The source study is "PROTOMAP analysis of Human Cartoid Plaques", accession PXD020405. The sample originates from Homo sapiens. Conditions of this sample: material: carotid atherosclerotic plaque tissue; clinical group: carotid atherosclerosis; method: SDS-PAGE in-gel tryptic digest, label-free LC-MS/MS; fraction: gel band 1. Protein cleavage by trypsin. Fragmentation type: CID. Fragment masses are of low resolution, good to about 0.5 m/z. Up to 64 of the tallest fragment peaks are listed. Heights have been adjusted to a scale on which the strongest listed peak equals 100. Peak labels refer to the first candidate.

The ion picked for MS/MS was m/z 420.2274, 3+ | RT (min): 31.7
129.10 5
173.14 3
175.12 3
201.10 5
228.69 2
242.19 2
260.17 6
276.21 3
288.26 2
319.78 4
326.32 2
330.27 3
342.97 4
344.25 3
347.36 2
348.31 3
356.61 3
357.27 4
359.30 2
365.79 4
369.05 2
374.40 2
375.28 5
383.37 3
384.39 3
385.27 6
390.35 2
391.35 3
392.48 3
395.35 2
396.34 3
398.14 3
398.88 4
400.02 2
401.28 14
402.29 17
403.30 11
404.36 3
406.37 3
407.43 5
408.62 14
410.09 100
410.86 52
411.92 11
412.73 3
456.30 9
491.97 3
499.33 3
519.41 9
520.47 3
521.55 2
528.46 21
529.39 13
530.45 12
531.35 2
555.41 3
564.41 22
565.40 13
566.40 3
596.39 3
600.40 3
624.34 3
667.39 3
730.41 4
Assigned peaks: 260.17: y2 +LK, 600.40: b5, 401.28: y4-NH3
Shortlist: {"QEVQDLQASLK": "probable, 90%"}
Modified residues: none; Precursor error: +3.1 ppm; Explained intensity: 5%; Bond coverage: 2 of 10; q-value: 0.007; Protein's organism: Homo sapiens; Measured neutral mass: 1257.660 Da; Order not fixed by the main ion series: Q1-D5, L6-S9, L10-K11